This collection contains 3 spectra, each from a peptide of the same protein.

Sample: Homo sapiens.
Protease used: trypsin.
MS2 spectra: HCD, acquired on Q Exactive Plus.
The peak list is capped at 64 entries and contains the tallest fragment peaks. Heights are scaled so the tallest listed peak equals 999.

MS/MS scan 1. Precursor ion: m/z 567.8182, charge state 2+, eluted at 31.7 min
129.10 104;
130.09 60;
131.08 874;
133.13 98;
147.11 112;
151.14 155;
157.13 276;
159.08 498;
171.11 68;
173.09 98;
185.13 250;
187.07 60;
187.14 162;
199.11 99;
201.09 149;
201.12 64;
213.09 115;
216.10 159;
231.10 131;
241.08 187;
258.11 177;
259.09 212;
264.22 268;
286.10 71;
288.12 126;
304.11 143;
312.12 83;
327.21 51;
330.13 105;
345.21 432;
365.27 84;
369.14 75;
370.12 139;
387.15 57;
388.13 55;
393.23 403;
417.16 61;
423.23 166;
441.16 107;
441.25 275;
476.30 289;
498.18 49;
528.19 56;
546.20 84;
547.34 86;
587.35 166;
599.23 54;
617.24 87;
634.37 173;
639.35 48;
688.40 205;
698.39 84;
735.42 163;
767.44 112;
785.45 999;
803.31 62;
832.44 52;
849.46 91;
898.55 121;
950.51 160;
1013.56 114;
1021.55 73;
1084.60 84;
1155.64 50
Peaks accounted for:
y1 +K(+4.03)	151.14
y2 +L	264.22
y4 +PD	476.30
y5 +A	547.34
y6 +S	634.37
y7 +T	735.42
y8 +N	849.46
y9 +T	950.51
y10 +A	1021.55
b2 +LA	185.13
y1-H2O	133.13
y8-NH3	832.44
a2	157.13
Putative peptide: LATNTSAPDLK(+4.03)
Confidence in the match: 0.99

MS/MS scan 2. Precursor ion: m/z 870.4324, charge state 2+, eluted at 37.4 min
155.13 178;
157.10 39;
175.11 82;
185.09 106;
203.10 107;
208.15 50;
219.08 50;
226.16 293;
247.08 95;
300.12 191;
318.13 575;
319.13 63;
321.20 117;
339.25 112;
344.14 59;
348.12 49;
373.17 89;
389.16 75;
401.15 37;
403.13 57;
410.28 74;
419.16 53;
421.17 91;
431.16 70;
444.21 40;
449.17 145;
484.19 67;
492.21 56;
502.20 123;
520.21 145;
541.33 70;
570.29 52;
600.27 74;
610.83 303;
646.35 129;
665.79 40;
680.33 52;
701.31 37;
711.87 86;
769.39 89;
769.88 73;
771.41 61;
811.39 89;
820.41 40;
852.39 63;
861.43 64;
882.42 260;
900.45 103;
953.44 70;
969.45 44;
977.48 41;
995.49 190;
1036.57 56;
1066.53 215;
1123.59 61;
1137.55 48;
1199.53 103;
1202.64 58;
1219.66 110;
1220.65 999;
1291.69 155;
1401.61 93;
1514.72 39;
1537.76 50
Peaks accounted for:
y1 +K(+8.01)	155.13
y2 +A	226.16
y3 +L	339.25
y4 +A	410.28
y5 +M	541.33
y7 +TE	771.41
y8 +E	900.45
y9 +K(+8.01)	1036.57
y10 +S	1123.59
y11 +P	1220.65
y11^2+	610.83
y12 +A	1291.69
y12^2+	646.35
y13^2+ +M	711.87
y14 +D	1537.76
y14^2+	769.39
b2 +TT	203.10
b3 +D	318.13
b4 +M	449.17
b5 +A	520.21
b9	969.45
b11 +TE	1199.53
b11^2+	600.27
b12^2+ +M	665.79
b13 +A	1401.61
b13^2+	701.31
b14 +L	1514.72
y2-H2O	208.15
y11-H2O	1202.64
y15-NH3^2+	811.39
b2-H2O	185.09
b3-H2O	300.12
b4-H2O	431.16
b5-H2O	502.20
a2	175.11
a4	421.17
a5	492.21
parent-H2O^2+	861.43
DM-CO internal	219.08
DM internal	247.08
PSK(+8.01) internal	321.20
TDM internal	348.12
TDMA internal	419.16
Putative peptide: TTDMAPSK(+8.01)ETEMALAK(+8.01)
Confidence in the match: 0.99

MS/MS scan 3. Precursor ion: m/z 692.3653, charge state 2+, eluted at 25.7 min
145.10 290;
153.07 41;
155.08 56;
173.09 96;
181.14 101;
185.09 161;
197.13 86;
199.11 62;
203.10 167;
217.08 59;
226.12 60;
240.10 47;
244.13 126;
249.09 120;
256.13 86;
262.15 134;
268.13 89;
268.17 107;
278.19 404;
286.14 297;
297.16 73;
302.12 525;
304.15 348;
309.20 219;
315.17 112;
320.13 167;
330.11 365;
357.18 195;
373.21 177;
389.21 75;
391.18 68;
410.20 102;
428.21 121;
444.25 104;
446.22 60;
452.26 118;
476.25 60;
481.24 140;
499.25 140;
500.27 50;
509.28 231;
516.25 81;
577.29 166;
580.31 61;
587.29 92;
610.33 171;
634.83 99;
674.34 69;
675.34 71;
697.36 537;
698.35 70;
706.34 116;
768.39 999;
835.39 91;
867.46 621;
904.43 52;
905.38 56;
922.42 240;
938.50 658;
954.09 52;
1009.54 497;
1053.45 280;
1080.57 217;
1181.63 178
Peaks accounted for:
y1 +R(+6.02)	181.14
y2 +S	268.17
y4 +PS	452.26
y5 +G	509.28
y6 +T	610.33
y7 +S	697.36
y8 +A	768.39
y9 +V	867.46
y10 +A	938.50
y11 +A	1009.54
y12 +A	1080.57
y13 +T	1181.63
b2 +TT	203.10
b3 +T	304.15
b5 +AA	446.22
b2-H2O	185.09
b3-H2O	286.14
b4-H2O	357.18
b5-H2O	428.21
b6-H2O	499.25
TA-CO internal	145.10
GP internal	155.08
TA internal	173.09
TAA-H2O internal	226.12
TAA internal	244.13
TGP internal	256.13
TAAA internal	315.17
Putative peptide: TTTAAAVASTGPSSR(+6.02)
Confidence in the match: 0.99

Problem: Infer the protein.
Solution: Microtubule-associated protein 4 (MAP4, P27816).

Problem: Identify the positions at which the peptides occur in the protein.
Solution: TTDMAPSKETEMALAK (247-262), TTTAAAVASTGPSSR (810-824), LATNTSAPDLK (923-933).

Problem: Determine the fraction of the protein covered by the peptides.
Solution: The peptides cover 42 of the 1152 residues, i.e. 4%.